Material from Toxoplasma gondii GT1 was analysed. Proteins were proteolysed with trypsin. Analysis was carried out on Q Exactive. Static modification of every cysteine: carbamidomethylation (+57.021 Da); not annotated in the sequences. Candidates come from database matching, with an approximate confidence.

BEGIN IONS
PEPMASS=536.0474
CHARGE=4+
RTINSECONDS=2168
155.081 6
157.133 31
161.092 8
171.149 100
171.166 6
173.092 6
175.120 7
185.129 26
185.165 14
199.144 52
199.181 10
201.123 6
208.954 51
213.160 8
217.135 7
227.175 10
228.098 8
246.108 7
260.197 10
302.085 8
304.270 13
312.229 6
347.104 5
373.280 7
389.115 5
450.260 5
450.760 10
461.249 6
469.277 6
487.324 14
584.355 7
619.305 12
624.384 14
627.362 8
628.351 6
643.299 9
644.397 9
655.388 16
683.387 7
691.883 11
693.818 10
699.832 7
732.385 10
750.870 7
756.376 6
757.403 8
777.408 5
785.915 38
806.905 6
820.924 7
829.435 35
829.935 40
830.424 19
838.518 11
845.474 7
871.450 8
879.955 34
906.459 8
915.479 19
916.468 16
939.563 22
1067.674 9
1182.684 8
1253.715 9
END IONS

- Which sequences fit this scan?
  VVLATSGMEADKTTLHNLLK
How sure: 0.99

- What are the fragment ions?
  155.08: internal-AT-H2O, 157.13: internal-LA-CO, 171.15: a2, 173.09: internal-AT, 185.13: internal-LA, 185.17: internal-VL-CO, 199.14: b2, 199.18: internal-LL-CO, 213.16: internal-VL, 227.18: internal-LL, 228.10: internal-TSG-H2O, 246.11: internal-TSG, 260.20: y2, 312.23: b3, 373.28: y3, 487.32: y4, 624.38: y5, 627.36: y11(2+), 691.88: y12(2+), 757.40: y13(2+), 777.41: y14-NH3(2+), 785.92: y14(2+), 820.92: y15-NH3(2+), 829.44: y15(2+), 829.94: y15(2+) isotope, 838.52: y7, 871.45: y16-NH3(2+), 879.96: y16(2+), 906.46: y17-H2O(2+), 915.48: y17(2+), 939.56: y8, 1182.68: y10, 1253.72: y11

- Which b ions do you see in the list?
  b2 and b3.

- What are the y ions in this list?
  y2, y3, y4, y5, y7, y8, y10, y11, y12, y13, y14, y15, y16 and y17.

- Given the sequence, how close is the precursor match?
  Error +2.0 ppm vs. calculated m/z 536.0463.